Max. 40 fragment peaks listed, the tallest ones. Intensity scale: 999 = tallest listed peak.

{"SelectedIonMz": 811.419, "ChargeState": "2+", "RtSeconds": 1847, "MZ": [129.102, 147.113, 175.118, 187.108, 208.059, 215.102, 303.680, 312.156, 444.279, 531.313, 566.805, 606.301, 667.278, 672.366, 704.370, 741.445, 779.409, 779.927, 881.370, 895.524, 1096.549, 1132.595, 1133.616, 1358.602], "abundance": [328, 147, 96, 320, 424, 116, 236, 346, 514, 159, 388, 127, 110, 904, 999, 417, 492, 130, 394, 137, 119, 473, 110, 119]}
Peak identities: y(1)-H2O (129.102), y(1) (147.113), a(2) (187.108), b(2) (215.102), b(3) (312.156), y(4) (444.279), y(5) (531.313), y(11)++ (606.301), y(13)-CH4SO++ (672.366), y(13)++ (704.370), y(7) (741.445), parent-CH4SO++ (779.409), b(8) (881.370), y(9)-CH4SO (895.524)
Potential peptides: {"DVPVDHAM(ox)PISPTVK": "secure, 99%"}
Share of listed intensity explained: 71% | Measured neutral mass: 1620.823 Da | Order not shown by the fragments: D1-V2, D5-M8, P9-I10, P12-V14

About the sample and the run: Sample source (organism): Burkholderia sp. H5.7(2011). Sample conditions: strain: SRS-46; genome: SAMN08567954; material: cells; treatment: untreated (no uranium); dose: 0 µM uranium; time: 1 day; medium: 4 M medium with 0.04% yeast extract. The protease used was trypsin. The mass spectrometer used for acquisition was Q Exactive.